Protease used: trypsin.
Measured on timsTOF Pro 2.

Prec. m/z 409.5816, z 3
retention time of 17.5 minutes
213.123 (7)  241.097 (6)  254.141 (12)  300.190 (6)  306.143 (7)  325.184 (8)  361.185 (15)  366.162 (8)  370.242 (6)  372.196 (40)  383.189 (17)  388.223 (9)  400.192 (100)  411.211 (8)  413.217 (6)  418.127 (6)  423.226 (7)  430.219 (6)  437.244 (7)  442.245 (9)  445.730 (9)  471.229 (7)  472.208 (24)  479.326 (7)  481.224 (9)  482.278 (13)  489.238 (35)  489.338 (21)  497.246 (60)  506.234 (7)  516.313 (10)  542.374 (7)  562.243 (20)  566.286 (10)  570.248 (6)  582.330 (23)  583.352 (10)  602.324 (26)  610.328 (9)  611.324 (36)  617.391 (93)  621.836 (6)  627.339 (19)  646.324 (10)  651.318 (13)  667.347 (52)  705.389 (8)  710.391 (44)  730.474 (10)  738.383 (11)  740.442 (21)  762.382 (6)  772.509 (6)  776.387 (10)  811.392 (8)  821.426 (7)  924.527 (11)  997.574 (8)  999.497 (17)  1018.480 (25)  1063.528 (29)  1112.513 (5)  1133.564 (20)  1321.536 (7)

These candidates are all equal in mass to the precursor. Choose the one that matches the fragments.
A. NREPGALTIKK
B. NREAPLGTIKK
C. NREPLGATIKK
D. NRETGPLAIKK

Pick C, NREPLGATIKK. b and y ions matched to peaks: 5 for A, 4 for B, 8 for C and 1 for D.

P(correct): 90%
Fragment assignments:
300.190: y6-H2O 2+
361.185: b7-NH3 2+
372.196: a3
400.192: b3
411.211: b8-H2O 2+
489.338: y4
497.246: b4
582.330: a5
610.328: b5
617.391: y6
667.347: b6
710.391: a7
730.474: y7
738.383: b7
821.426: b8-H2O
Another precursor seems to contribute: KQLEQLQGER (3+), giving b3 370.242, y4 489.238, y5 602.324, b5 627.339